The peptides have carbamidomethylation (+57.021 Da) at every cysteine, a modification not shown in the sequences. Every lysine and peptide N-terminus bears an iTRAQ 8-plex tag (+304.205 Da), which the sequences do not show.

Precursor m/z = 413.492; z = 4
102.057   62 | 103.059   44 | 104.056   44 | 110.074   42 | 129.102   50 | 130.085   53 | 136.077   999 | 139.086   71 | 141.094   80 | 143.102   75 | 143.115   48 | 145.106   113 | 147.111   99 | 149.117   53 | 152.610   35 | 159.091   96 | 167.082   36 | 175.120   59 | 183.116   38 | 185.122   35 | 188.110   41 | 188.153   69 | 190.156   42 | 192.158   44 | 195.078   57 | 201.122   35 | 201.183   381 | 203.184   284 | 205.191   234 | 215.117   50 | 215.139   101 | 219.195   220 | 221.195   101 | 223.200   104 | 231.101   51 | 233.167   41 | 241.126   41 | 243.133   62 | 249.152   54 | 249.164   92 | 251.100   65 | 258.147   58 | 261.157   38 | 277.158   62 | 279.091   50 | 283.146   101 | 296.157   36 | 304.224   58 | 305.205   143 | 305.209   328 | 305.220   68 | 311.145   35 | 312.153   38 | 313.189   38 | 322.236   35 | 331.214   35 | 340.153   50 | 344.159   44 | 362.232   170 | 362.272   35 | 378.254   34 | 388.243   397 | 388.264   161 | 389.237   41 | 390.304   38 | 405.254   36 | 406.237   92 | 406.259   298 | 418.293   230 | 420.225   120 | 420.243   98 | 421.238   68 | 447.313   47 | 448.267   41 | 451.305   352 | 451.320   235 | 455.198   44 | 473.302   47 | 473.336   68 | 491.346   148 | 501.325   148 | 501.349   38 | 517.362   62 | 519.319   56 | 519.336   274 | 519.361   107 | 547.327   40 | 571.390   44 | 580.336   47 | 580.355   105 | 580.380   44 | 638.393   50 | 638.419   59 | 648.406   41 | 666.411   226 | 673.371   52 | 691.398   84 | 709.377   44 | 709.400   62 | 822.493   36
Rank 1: TLFYLEEK
Posterior probability: 99%
Modifications: only the fixed ones
Calculated mass: 1649.9490 Da
Explained intensity: 31%
Backbone bonds with an ion: 7 of 7
Protein match: Unconventional myosin-Ia (MYO1A, A0ABI7Y613)
Taxon: Felis catus
Neutral mass: 1649.939 Da
Order not shown by the fragments: none
Assignments:
451.32  y1 +K
580.36  y2 +E
709.40  y3 +E
822.49  y4 +L
406.26  b1 +T
519.34  b2 +L
666.41  b3 +F
691.40  y3-H2O
501.33  b2-H2O
648.41  b3-H2O
491.35  a2
638.42  a3
136.08  immonium Y
305.21  tag ion

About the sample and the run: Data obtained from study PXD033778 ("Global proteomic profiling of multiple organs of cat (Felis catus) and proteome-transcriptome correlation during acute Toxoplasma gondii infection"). This one is from Felis catus. Sample details: time: 7 days post-infection. The protein sample was treated with trypsin for digestion. Instrument = TripleTOF 5600.